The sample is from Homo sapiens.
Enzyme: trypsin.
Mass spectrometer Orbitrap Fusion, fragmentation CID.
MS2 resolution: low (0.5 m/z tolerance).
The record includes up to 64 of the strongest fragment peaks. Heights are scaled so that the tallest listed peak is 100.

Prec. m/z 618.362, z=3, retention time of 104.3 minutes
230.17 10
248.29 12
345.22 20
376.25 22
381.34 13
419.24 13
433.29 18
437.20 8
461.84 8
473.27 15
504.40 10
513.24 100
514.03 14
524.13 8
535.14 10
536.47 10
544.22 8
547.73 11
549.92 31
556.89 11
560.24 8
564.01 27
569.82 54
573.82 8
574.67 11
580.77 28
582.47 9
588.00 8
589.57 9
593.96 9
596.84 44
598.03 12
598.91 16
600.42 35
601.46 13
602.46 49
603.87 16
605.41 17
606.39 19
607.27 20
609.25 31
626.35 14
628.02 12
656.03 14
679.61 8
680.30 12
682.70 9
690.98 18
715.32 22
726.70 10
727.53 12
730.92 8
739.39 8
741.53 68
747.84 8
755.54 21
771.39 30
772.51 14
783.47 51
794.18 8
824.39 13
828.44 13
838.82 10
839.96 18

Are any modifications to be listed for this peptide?
Yes, as follows: a TMT 6/10/11-plex tag on the N-terminus and acetylation on K7.

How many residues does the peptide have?
14 residues in total.

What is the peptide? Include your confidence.
(+229.16)-TPEAVQK(+42.01)LLEQGLR
Assignment confidence: confident

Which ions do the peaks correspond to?
345.22	y3
473.27	y4
513.24	b7²⁺
564.01	y9²⁺
569.82	b8²⁺
602.46	y5
626.35	b9²⁺
690.98	b10²⁺
715.32	y6
727.53	b5
783.47	b12²⁺
828.44	y7
839.96	b13²⁺

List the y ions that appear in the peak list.
y3, y4, y5, y6, y7 and y9.